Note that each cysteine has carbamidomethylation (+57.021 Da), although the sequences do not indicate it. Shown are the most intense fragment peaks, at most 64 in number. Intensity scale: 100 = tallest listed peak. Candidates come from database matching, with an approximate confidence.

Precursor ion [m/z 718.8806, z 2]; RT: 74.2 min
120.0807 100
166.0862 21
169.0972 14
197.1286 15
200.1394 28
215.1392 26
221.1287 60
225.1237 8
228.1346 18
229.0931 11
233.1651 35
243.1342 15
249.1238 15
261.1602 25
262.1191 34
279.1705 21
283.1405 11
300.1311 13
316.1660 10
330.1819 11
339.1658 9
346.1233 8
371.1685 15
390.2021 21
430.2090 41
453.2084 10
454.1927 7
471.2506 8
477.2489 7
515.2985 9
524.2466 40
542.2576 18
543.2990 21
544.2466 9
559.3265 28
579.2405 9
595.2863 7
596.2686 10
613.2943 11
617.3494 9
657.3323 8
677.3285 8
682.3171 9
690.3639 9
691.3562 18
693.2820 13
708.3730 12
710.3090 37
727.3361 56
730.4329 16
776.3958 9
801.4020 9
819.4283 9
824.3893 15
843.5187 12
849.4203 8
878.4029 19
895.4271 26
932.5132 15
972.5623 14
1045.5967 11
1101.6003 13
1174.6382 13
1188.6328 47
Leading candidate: TFSEEIIEDLIK
Estimated probability: 90%
PTMs: none; Formula: C65H105N13O23; Monoisotopic mass: 1435.7446 Da; Error: +1.4 ppm; Explained intensity: 25%; Backbone bonds with an ion: 6 of 11; Neutral mass: 1435.747 Da; Specificity: one end was not made by the enzyme; Order not fixed by the main ion series: T1-F2, E8-K12
Assigned peaks:
120.0807 100 Imm-F
166.0862 21 unknown
169.0972 14 unknown
197.1286 15 unknown
200.1394 28 unknown
215.1392 26 unknown
221.1287 60 a2
225.1237 8 unknown
228.1346 18 unknown
229.0931 11 unknown
233.1651 35 unknown
243.1342 15 unknown
249.1238 15 b2
261.1602 25 unknown
262.1191 34 unknown
279.1705 21 unknown
283.1405 11 unknown
300.1311 13 unknown
316.1660 10 unknown
330.1819 11 unknown
339.1658 9 unknown
346.1233 8 int SEE
371.1685 15 unknown
390.2021 21 unknown
430.2090 41 unknown
453.2084 10 unknown
454.1927 7 unknown
471.2506 8 unknown
477.2489 7 unknown
515.2985 9 unknown
524.2466 40 unknown
542.2576 18 unknown
543.2990 21 unknown
544.2466 9 unknown
559.3265 28 unknown
579.2405 9 unknown
595.2863 7 unknown
596.2686 10 unknown
613.2943 11 unknown
617.3494 9 y5
657.3323 8 unknown
677.3285 8 unknown
682.3171 9 unknown
690.3639 9 unknown
691.3562 18 unknown
693.2820 13 unknown
708.3730 12 unknown
710.3090 37 unknown
727.3361 56 unknown
730.4329 16 y6
776.3958 9 unknown
801.4020 9 unknown
819.4283 9 unknown
824.3893 15 unknown
843.5187 12 y7
849.4203 8 unknown
878.4029 19 unknown
895.4271 26 unknown
932.5132 15 unknown
972.5623 14 y8
1045.5967 11 unknown
1101.6003 13 y9
1174.6382 13 unknown
1188.6328 47 y10

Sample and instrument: The protease used was trypsin. Acquisition was done on Orbitrap Exploris 480.